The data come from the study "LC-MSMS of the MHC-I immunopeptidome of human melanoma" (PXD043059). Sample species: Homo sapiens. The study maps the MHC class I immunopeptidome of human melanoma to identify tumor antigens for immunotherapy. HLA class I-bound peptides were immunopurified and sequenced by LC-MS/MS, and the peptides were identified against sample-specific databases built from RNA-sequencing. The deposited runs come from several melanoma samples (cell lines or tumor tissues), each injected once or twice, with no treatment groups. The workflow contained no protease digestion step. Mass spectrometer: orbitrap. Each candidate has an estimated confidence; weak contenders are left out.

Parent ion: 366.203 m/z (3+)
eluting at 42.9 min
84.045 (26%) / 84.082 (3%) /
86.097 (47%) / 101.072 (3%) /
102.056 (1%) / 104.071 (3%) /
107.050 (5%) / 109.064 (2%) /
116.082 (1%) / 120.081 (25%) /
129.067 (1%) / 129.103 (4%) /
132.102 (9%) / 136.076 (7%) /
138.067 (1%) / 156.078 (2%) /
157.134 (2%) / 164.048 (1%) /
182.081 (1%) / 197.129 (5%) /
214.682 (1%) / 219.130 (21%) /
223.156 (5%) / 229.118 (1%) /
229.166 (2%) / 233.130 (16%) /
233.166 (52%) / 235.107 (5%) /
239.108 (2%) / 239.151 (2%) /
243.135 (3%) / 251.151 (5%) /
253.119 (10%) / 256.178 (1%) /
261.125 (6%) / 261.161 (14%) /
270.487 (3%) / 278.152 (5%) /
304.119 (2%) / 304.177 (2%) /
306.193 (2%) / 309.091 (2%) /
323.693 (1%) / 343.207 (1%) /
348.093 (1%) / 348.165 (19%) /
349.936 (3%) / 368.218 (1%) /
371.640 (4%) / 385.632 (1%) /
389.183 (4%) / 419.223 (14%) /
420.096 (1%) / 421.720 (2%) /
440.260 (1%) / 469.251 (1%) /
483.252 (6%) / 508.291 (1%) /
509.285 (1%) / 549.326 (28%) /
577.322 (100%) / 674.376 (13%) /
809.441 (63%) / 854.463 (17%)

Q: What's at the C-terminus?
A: L/I, that is, leucine or isoleucine.

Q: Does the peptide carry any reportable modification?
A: Modifications to report: none.

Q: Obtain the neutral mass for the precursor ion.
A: Multiplying (m/z − 1.00728) by 3 gives a neutral mass of 1095.587 Da.

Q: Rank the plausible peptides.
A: VRSPHPYQL
P(correct): 0.99

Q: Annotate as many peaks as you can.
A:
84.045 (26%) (Q-17 immonium) / 84.082 (3%) (unknown) /
86.097 (47%) (L/I immonium) / 101.072 (3%) (Q immonium) /
102.056 (1%) (unknown) / 104.071 (3%) (unknown) /
107.050 (5%) (unknown) / 109.064 (2%) (unknown) /
116.082 (1%) (unknown) / 120.081 (25%) (unknown) /
129.067 (1%) (unknown) / 129.103 (4%) (unknown) /
132.102 (9%) (y1) / 136.076 (7%) (Y immonium) /
138.067 (1%) (unknown) / 156.078 (2%) (unknown) /
157.134 (2%) (unknown) / 164.048 (1%) (unknown) /
182.081 (1%) (unknown) / 197.129 (5%) (unknown) /
214.682 (1%) (unknown) / 219.130 (21%) (unknown) /
223.156 (5%) (unknown) / 229.118 (1%) (unknown) /
229.166 (2%) (unknown) / 233.130 (16%) (unknown) /
233.166 (52%) (unknown) / 235.107 (5%) (unknown) /
239.108 (2%) (unknown) / 239.151 (2%) (b2-17) /
243.135 (3%) (y2-17) / 251.151 (5%) (unknown) /
253.119 (10%) (unknown) / 256.178 (1%) (b2) /
261.125 (6%) (unknown) / 261.161 (14%) (unknown) /
270.487 (3%) (unknown) / 278.152 (5%) (unknown) /
304.119 (2%) (unknown) / 304.177 (2%) (unknown) /
306.193 (2%) (unknown) / 309.091 (2%) (unknown) /
323.693 (1%) (unknown) / 343.207 (1%) (b3) /
348.093 (1%) (unknown) / 348.165 (19%) (unknown) /
349.936 (3%) (unknown) / 368.218 (1%) (unknown) /
371.640 (4%) (unknown) / 385.632 (1%) (unknown) /
389.183 (4%) (int(PYQ)) / 419.223 (14%) (b7(2+)) /
420.096 (1%) (unknown) / 421.720 (2%) (unknown) /
440.260 (1%) (b4) / 469.251 (1%) (unknown) /
483.252 (6%) (b8(2+)) / 508.291 (1%) (unknown) /
509.285 (1%) (unknown) / 549.326 (28%) (a5) /
577.322 (100%) (b5) / 674.376 (13%) (b6) /
809.441 (63%) (unknown) / 854.463 (17%) (unknown)

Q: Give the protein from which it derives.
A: Tripeptidyl-peptidase 1 (TPP1, O14773), residues 151 to 159.